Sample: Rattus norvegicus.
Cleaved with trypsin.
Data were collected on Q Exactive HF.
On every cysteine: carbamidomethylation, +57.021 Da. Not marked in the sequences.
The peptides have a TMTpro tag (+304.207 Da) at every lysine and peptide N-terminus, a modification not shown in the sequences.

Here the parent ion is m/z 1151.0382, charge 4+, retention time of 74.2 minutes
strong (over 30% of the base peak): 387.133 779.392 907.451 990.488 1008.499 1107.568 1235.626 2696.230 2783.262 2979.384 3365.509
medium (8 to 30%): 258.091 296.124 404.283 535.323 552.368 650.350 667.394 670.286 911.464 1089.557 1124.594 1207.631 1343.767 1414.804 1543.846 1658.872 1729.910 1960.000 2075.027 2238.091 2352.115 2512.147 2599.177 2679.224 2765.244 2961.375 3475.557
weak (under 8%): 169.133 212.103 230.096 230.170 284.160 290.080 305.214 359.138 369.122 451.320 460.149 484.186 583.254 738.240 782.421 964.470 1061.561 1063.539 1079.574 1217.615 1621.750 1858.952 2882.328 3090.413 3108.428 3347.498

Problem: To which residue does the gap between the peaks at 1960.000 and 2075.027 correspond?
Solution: A gap of 115.027 fits aspartate (D), residue mass 115.027.

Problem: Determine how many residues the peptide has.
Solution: 32 amino acid residues.

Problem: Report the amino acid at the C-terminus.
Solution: That is lysine (K).

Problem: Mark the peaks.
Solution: b(8) (1235.626); b(6)-H2O (990.488); b(6) (1008.499); b(7) (1107.568); int(PCE) (387.133); b(4) (779.392); b(5) (907.451); b(7)-H2O (1089.557); b(3) (650.350); y(12) (1960.000); y(14) (2238.091); int(PC) (258.091); y(8) (1543.846); y(10) (1729.910); y(2) (552.368); b(1) (404.283); b(2) (535.323); y(13) (2075.027); y(3) (667.394); y(7) (1414.804); y(18)-H2O (2679.224); y(6) (1343.767); y(9) (1658.872); y(5) (911.464); int(PCEPVS) (670.286); a(8) (1207.631); int(PCEPV) (583.254); y(11) (1858.952); int(PVS) (284.160); y(4) (782.421); y(1) (451.320); int(CE) (290.080); b(11) (1621.750); int(PCEP) (484.186); a(7) (1079.574); int(PSCDYD) (738.240); int(PCE-H2O) (369.122); int(PC-CO) (230.096); b(8)-H2O (1217.615); intact tag (305.214); int(PSCD) (460.149)

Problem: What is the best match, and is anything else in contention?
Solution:
1) VMDEQTVQPCEPVSPSCDYDTEADEAKEDDTK - near certain

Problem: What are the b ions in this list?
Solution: b1, b2, b3, b4, b5, b6, b7, b8 and b11.